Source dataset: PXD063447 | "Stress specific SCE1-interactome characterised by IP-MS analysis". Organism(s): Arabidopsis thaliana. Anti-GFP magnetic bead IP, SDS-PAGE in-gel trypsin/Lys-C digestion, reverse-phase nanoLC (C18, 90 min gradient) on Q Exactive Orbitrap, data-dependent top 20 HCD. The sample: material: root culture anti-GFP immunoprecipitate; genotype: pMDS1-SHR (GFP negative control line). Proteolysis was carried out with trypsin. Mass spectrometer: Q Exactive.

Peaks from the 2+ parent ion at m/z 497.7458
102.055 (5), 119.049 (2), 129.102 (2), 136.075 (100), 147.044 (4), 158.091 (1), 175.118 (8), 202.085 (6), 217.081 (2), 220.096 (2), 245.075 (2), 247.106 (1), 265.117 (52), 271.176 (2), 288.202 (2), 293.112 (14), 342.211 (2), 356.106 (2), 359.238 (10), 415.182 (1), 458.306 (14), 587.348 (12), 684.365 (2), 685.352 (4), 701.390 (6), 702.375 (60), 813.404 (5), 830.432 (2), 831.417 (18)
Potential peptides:
1. YEN[Deamidated]EVALR [about even, 40%]
Precursor neutral mass: 993.477 Da
Identified fragments:
ion	m/z
y1	175.118
y2	288.202
y3	359.238
y4	458.306
y5	587.348
y6	702.375
y7	831.417
b2	293.112
y1-NH3	158.091
y2-NH3	271.176
y3-NH3	342.211
y6-H2O	684.365
y6-NH3	685.352
y7-H2O	813.404
a2	265.117
internal EN[Deamidated]-CO	217.081
internal EN[Deamidated]	245.075
internal N[Deamidated]EVA	415.182
imm(E)	102.055
imm(Y)	136.075